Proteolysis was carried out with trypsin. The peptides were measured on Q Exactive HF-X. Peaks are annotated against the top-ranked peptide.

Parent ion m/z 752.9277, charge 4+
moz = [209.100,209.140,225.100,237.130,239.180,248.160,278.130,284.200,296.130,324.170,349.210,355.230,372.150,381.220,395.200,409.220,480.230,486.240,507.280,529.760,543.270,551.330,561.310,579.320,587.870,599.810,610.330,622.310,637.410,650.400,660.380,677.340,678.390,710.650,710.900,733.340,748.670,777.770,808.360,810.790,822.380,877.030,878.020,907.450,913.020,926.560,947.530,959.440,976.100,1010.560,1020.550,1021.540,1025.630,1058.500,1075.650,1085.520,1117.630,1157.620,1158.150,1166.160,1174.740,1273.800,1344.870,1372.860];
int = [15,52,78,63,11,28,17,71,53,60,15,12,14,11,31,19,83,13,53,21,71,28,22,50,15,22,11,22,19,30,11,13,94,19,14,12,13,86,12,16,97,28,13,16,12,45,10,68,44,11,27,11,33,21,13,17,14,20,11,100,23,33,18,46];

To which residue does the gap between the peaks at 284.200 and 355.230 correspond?
That is a gap of 71.030, so it matches alanine (A) (residue mass 71.037).

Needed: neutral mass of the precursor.
Taking the proton mass 1.00728 off the m/z and then multiplying by 4 gives 3007.682 Da.

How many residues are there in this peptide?
Residue count: 29.

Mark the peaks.
y2 +TK at 248.160 | y3 +T at 349.210 | y5 +GT at 507.280 | y6 +D at 622.310 | y8 +AE at 822.380 | y9 +H at 959.440 | y9^2+ at 480.230 | y10 +V at 1058.500 | y10^2+ at 529.760 | y19^2+ at 1010.560 | y22^2+ +PTL at 1166.160 | y22^3+ at 777.770 | y23^3+ +V at 810.790 | b3 +GIL at 284.200 | b4 +A at 355.230 | b6 +SH at 579.320 | b7 +V at 678.390 | b11 at 1117.630 | b17^2+ at 877.030 | b18^2+ +V at 926.560 | b19^2+ +V at 976.100 | b20^2+ +V at 1025.630 | y7-H2O at 733.340 | y22-NH3^2+ at 1157.620 | b6-H2O at 561.310 | b7-H2O at 660.380 | a6 at 551.330 | a7 at 650.400 | p-NH3^4+ at 748.670 | internal-SH at 225.100 | internal-ASHV at 395.200 | internal-LASH at 409.220

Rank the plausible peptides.
GILASHVPTLQVLRPGLVVVHAEDGTTTK
Estimated confidence: confident, 99%

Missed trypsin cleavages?
There are none.